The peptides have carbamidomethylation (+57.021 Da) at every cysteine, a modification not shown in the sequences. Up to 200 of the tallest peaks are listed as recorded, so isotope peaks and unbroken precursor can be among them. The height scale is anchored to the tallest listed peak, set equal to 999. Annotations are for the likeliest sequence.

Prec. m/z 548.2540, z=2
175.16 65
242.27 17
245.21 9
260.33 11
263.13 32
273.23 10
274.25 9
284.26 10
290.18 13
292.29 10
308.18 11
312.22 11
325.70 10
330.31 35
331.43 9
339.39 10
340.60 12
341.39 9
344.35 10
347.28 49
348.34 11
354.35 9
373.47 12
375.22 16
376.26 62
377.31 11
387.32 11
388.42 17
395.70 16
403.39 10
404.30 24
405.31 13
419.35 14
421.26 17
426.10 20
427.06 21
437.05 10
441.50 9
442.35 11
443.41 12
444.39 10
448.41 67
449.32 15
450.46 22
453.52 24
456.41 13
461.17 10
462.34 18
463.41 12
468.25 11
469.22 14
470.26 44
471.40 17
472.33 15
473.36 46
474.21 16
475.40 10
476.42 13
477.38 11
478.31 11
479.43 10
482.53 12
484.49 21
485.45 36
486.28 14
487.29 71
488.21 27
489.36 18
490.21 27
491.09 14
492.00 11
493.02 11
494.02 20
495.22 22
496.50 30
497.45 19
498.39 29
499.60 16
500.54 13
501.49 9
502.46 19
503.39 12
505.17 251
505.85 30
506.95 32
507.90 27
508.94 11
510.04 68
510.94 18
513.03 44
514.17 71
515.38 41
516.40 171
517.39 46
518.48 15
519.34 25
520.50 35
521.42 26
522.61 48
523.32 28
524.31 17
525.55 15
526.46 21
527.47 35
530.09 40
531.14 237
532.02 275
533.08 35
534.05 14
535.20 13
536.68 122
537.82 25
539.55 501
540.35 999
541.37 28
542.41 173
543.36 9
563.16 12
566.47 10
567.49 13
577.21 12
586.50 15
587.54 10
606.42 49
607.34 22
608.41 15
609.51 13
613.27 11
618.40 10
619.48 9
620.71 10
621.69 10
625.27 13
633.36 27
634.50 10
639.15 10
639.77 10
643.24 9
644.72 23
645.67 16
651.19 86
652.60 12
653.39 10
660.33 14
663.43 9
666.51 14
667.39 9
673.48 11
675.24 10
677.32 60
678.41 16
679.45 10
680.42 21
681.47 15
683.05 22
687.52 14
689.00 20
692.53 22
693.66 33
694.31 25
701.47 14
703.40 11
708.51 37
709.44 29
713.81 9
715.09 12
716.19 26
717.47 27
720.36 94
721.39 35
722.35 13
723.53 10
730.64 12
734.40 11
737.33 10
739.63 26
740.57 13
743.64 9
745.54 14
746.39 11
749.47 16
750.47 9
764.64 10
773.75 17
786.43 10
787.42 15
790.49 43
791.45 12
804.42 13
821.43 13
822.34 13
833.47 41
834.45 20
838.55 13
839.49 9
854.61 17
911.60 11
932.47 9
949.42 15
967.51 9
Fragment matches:
y3 +SIK 347.28
y5 +GD 519.34
y6 +S 606.42
y7 +N 720.36
y8 +L 833.47
b2 +M(ox)D 263.13
b3 +L 376.26
b4 +N 490.21
y3-NH3 330.31
b4-NH3 473.36
p-H2O^2 539.55
b3+i 377.31
b4-NH3+i 474.21
y6+i 607.34
y8+i 834.45
Putative peptide: M(ox)DLNSGDSIK, probability 90%
Modified residues: oxidation on M1; Elemental formula: C43H74N12O19S; Monoisotopic mass: 1094.4914 Da; Matched intensity: 16%; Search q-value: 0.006; Taxon: Magallana gigas; Neutral mass: 1094.493 Da; Residues the ladder does not order: M1-D2, G6-D7, S8-K10

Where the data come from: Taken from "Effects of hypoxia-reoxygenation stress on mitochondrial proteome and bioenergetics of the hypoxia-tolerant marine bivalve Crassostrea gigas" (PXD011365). The sample comes from Magallana gigas. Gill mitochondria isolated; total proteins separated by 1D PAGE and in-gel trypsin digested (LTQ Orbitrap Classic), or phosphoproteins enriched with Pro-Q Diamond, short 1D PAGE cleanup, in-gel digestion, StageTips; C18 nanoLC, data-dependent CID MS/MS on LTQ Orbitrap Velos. Experimental condition: material: gill mitochondria; extract: phosphoprotein-enriched mitochondrial proteins. The peptides result from digestion with trypsin. Expect fragment mass errors of up to 0.5 m/z.